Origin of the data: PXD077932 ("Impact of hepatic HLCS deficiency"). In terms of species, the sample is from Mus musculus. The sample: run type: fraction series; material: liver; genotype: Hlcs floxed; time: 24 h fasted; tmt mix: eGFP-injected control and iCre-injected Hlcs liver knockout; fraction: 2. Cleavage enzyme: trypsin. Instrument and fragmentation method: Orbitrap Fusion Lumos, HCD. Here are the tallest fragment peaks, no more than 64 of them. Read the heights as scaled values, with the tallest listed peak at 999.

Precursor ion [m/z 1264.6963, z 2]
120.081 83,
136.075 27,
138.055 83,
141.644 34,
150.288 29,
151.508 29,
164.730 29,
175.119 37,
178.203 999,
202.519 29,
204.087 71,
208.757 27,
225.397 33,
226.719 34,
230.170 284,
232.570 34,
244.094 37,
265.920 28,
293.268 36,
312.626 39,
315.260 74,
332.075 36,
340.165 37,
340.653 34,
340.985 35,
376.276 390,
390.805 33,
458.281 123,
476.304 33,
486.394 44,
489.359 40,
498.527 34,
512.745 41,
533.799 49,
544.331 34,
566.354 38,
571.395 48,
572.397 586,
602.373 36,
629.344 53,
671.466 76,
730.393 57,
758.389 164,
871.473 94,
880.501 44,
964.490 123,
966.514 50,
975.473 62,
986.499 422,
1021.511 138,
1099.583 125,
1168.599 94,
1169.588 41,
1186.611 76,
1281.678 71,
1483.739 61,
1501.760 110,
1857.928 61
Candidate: [TMT6plex]-LDGNELDLSLSDLNEVPVK[TMT6plex] - high, 99%
Modified residues: a TMT 6/10/11-plex tag on the N-terminus and a TMT 6/10/11-plex tag on K19; Elemental formula: C105[13C]8H188N24[15N]2O38; Theoretical neutral mass: 2527.3787 Da; Mass error: -0.3 ppm; Bonds covered: 11 of 18; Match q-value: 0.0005; From protein: Leucine-rich repeat-containing protein 59 (Lrrc59, Q922Q8); Protein's organism: Mus musculus; Measured neutral mass: 2527.378 Da; Residues whose order the peaks leave open: L1-D2, G3-N4, L10-D12, L13-E15, P17-V18
Peak identities: y(1) (376.28); y(3) (572.40); y(4) (671.47); b(2) (458.28); b(4) (629.34); b(5) (758.39); b(6) (871.47); b(7) (986.50); b(8) (1099.58); b(9) (1186.61); b(12) (1501.76); b(15) (1857.93); b(9)-H2O (1168.60); b(9)-NH3 (1169.59); b(10)-H2O (1281.68); b(12)-H2O (1483.74); a(1) (315.26); a(5) (730.39); internal NE (244.09); intact tag (230.17)